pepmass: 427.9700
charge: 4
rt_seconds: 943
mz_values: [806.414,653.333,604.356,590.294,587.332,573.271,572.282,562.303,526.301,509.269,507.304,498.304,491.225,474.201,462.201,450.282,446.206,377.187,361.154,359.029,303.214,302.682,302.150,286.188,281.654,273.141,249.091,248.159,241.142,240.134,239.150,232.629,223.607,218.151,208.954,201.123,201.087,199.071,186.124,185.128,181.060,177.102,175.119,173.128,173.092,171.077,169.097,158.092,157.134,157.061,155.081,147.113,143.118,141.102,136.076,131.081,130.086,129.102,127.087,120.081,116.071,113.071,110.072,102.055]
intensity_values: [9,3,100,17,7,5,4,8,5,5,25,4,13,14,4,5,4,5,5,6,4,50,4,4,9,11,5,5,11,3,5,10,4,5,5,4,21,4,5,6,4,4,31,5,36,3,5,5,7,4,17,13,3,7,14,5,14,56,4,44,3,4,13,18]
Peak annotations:
imm E: 102.055
imm F: 120.081
PG-CO internal: 127.087
PG internal: 155.081
LA-CO internal: 157.134
y(1)-NH3: 158.092
AE-CO internal: 173.092
y(1): 175.119
LA internal: 185.128
AE internal: 201.087
TM(ox) internal: 249.091
y(2)-NH3: 286.188
PGF internal: 302.150
y(5)^2+: 302.682
y(2): 303.214
M(ox)NV internal: 361.154
b(3): 377.187
y(3): 450.282
TM(ox)NV internal: 462.201
b(4)-NH3: 474.201
b(4): 491.225
y(4): 507.304
b(5)-CH4SO: 526.301
a(5): 562.303
b(5)-H2O: 572.282
b(5)-NH3: 573.271
y(5)-NH3: 587.332
b(5): 590.294
y(5): 604.356
y(7): 806.414
Proposed peptide: KTM(ox)NVLAESDPGFKR (strong, 90%)
Modified residues: oxidation on M3
Elemental formula: C73H121N21O24S
Error: -6.1 ppm
Share of listed intensity explained: 65%
Bonds covered: 9 of 14
Source protein: Protein NOXP20 (FAM114A1, Q8IWE2)
Order not shown by the fragments: K1-M3, L6-E8, S9-D10

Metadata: Sample: Homo sapiens. Peptides were generated by digestion with trypsin. Ions fragmented via HCD.